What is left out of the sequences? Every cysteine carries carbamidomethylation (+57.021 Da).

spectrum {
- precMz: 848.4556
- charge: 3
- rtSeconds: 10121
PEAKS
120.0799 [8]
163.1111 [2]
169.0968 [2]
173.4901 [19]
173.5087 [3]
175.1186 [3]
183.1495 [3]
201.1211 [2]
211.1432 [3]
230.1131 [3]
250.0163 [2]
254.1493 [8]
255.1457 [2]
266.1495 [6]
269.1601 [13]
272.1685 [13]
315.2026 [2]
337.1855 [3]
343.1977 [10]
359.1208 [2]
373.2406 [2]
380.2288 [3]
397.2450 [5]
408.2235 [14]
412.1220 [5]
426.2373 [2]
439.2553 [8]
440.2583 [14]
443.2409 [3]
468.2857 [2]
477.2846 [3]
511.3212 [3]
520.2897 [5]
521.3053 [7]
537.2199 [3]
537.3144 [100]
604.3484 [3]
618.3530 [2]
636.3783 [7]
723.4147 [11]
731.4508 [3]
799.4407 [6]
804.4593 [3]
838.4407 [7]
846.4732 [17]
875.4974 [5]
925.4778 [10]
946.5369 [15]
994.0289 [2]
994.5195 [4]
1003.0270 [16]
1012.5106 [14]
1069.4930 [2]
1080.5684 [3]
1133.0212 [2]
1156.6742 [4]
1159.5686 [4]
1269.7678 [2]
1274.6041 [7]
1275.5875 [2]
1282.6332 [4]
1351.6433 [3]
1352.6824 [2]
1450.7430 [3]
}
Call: LSAAPVPPAAAPLLDFSSDSVPPAPR (99%)
Mods: none
Calculated monoisotopic mass: 2542.3431 Da
Precursor error: +0.7 ppm
Cleavages seen: 18 of 25
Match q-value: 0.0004
Taxon: Mus musculus
Specificity: one end was not made by the enzyme
Peak assignments: {"y_1+": 175.1186, "y_2+": 272.1685, "y_5+": 537.3144, "y_5++": 269.1601, "y_7+": 723.4147, "y_8+": 838.4407, "y_9+": 925.4778, "y_10+": 1012.5106, "y_11+": 1159.5686, "y_12+": 1274.6041, "y_20++": 1003.0270, "b_2+": 201.1211, "b_4+": 343.1977, "b_5+": 440.2583, "b_7+": 636.3783, "b_9+": 804.4593, "b_10+": 875.4974, "b_11+": 946.5369, "b_13+": 1156.6742, "b_14+": 1269.7678, "y_2-NH3+": 255.1457, "y_5-NH3+": 520.2897, "y_20-H2O++": 994.0289, "y_20-NH3++": 994.5195, "b_3-H2O+": 254.1493, "b_6-H2O+": 521.3053, "b_7-H2O+": 618.3530, "a_4+": 315.2026, "internal AP": 169.0968, "internal PL-CO": 183.1495, "internal PL": 211.1432, "internal SAA": 230.1131, "internal PPA": 266.1495, "internal PPAA": 337.1855, "internal PPAAA": 408.2235, "internal PLLD": 439.2553, "immonium F": 120.0799}

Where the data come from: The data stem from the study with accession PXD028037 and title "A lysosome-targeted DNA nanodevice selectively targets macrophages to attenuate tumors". Origin (species): Mus musculus. Cells lysed in 4% sodium deoxycholate, reduced with DTT, alkylated with iodoacetamide, trypsin digested overnight, SDC removed by TFA precipitation, desalted on Oasis HLB µElution plate; LC-MS/MS on Orbitrap Fusion Lumos. Protein digestion was performed with trypsin. Fragmentation was carried out by HCD, with Orbitrap Fusion Lumos as the instrument.